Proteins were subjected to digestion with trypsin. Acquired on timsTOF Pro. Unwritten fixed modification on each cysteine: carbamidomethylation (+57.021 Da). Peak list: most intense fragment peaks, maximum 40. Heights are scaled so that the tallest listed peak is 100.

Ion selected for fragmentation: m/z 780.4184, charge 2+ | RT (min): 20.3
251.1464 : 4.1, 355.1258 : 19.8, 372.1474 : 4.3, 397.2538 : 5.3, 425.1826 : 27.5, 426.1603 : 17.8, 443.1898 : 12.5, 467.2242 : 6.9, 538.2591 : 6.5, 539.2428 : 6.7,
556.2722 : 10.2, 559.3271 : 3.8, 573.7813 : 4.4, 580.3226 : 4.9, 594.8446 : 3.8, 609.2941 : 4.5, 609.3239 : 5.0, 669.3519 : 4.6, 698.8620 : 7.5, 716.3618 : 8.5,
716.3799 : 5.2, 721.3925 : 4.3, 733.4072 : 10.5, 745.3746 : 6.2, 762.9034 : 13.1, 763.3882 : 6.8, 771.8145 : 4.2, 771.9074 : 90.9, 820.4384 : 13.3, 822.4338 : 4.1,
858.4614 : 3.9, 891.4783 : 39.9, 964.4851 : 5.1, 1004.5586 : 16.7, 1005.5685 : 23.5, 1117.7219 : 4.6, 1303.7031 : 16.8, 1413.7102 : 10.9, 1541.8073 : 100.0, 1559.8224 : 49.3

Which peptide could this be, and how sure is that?
1) QQDAILASHAQLHK, high

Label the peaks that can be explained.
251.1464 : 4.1 unknown, 355.1258 : 19.8 b3-NH3, 372.1474 : 4.3 b3, 397.2538 : 5.3 y3, 425.1826 : 27.5 b4-H2O, 426.1603 : 17.8 b4-NH3, 443.1898 : 12.5 b4, 467.2242 : 6.9 unknown, 538.2591 : 6.5 b5-H2O, 539.2428 : 6.7 b5-NH3,
556.2722 : 10.2 b5, 559.3271 : 3.8 y10(2+), 573.7813 : 4.4 b11-NH3(2+), 580.3226 : 4.9 unknown, 594.8446 : 3.8 y11(2+), 609.2941 : 4.5 unknown, 609.3239 : 5.0 unknown, 669.3519 : 4.6 b6, 698.8620 : 7.5 b13-NH3(2+), 716.3618 : 8.5 unknown,
716.3799 : 5.2 y13(2+), 721.3925 : 4.3 unknown, 733.4072 : 10.5 y6, 745.3746 : 6.2 unknown, 762.9034 : 13.1 unknown, 763.3882 : 6.8 unknown, 771.8145 : 4.2 unknown, 771.9074 : 90.9 precursor-NH3(2+), 820.4384 : 13.3 y7, 822.4338 : 4.1 unknown,
858.4614 : 3.9 unknown, 891.4783 : 39.9 y8, 964.4851 : 5.1 b9, 1004.5586 : 16.7 y9, 1005.5685 : 23.5 unknown, 1117.7219 : 4.6 unknown, 1303.7031 : 16.8 y12, 1413.7102 : 10.9 b13, 1541.8073 : 100.0 unknown, 1559.8224 : 49.3 precursor

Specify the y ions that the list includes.
y3, y6, y7, y8, y9, y10, y11, y12 and y13.

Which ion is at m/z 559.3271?
Identity of m/z 559.3271: y10(2+) - the last 10 residues (ILASHAQLHK), charge 2+.

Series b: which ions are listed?
b3, b4, b5, b6, b9 and b13.

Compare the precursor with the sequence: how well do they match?
Calculated m/z: 780.4181; error: +0.4 ppm.